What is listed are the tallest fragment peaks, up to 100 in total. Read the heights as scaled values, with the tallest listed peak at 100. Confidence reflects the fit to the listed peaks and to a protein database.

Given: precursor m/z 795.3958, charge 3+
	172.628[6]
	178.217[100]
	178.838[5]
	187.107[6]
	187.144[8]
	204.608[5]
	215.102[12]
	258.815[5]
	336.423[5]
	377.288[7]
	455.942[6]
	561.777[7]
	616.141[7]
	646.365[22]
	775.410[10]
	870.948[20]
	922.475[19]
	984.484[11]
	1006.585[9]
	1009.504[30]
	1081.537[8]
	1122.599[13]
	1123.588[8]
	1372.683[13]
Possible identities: {"VDVGGSEPASLSYLSFEGATK[GG]R": "90%"}
Mods: a diglycine remnant of ubiquitin on K21
Error: +0.0 ppm
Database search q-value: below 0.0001
From protein: Exosome complex component RRP40 (EXOSC3, Q9NQT5)
Position in protein: 131-152
Organism: Homo sapiens
Observed mass: 2383.166 Da
Stretches of unproven order: V1-D2, V3-E7, P8-L11, S12-Y13, G18-R22
Fragment assignments: {"646.37": "y(5)+", "775.41": "y(6)+", "922.48": "y(7)+", "1009.50": "y(8)+", "1122.60": "y(9)+", "1372.68": "y(11)+", "870.95": "y(15)++", "215.10": "b(2)+", "187.11": "a(2)+"}

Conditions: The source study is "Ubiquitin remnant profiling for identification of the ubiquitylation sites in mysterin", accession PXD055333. The sample was taken from Homo sapiens. Conditions of this sample: strain: HEK293T; material: cells; genotype: mysterin RING finger and ATPase mutant (H4014N/K2426A/K2775A) overexpression; extract: K-ε-GG ubiquitin remnant peptide enrichment. The proteins underwent trypsin digestion. The mass spectrometer used was Orbitrap Fusion Lumos, with HCD as the fragmentation method.